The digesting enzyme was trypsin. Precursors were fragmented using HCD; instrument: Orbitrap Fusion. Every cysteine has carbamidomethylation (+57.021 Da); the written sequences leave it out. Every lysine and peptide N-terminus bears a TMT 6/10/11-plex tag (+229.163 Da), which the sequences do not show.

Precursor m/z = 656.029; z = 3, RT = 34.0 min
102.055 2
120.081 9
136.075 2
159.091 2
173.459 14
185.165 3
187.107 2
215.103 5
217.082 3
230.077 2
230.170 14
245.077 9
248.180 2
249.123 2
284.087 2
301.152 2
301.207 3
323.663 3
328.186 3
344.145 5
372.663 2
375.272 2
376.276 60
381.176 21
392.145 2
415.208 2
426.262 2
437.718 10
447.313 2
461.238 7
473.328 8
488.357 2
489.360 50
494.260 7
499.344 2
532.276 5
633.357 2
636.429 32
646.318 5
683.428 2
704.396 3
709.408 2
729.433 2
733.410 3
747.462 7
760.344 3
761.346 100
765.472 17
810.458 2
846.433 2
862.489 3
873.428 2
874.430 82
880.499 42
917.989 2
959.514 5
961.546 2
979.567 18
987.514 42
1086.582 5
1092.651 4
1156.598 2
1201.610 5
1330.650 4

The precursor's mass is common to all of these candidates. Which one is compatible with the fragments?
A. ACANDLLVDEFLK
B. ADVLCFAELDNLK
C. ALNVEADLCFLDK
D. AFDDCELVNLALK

A: ACANDLLVDEFLK. For the b and y ions, the match counts are 17 for A, 3 for B, 2 for C and 3 for D.

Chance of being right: 0.99
Fragment ions:
imm E 102.06
imm F 120.08
int(VD-CO) 187.11
int(VD) 215.10
int(DE-CO) 217.08
int(ND) 230.08
intact tag 230.17
int(DE) 245.08
b1 301.21
int(LVD) 328.19
int(VDE) 344.15
y1 376.28
int(DEF) 392.15
b2 461.24
y2 489.36
b3 532.28
y3 636.43
b4 646.32
y4-H2O 747.46
b5 761.35
y4 765.47
a6 846.43
y5-H2O 862.49
b6 874.43
y5 880.50
a7 959.51
y6 979.57
b7 987.51
b8 1086.58
y7 1092.65
b9 1201.61
b10 1330.65